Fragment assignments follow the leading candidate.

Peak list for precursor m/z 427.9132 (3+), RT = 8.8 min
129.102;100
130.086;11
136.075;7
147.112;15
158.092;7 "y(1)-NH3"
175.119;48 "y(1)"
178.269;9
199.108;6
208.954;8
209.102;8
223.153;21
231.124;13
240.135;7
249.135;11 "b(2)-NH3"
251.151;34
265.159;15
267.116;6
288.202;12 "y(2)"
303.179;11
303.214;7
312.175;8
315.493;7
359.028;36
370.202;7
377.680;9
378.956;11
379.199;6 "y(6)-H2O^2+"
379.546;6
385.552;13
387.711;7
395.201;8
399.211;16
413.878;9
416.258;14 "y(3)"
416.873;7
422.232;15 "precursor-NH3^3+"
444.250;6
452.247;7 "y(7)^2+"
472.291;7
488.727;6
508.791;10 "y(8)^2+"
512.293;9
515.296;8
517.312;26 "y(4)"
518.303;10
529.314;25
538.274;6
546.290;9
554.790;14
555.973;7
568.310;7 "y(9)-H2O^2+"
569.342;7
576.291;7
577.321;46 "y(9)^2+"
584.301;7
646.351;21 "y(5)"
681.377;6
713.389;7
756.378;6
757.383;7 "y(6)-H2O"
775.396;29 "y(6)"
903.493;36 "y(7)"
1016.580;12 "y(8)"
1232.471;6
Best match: KHLKEETQLR
Certainty: near certain, 99%
Competing matches: -
Mods: none
Calculated monoisotopic mass: 1280.7201 Da
Error: -1.8 ppm
Intensity explained: 35%
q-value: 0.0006
Protein's organism: Mus musculus
Measured neutral mass: 1280.718 Da
Residues the ladder does not order: none

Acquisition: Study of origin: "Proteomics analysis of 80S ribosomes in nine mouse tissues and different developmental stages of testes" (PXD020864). Organism of origin: Mus musculus. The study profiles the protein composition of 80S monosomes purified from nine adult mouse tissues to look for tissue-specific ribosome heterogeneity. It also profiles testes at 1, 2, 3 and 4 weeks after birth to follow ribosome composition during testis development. Sample conditions: material: brain; time: adult; extract: 80S ribosome (monosome) proteins. Cleaved with trypsin. For these measurements the instrument was Orbitrap Fusion Lumos and fragmentation was done by HCD.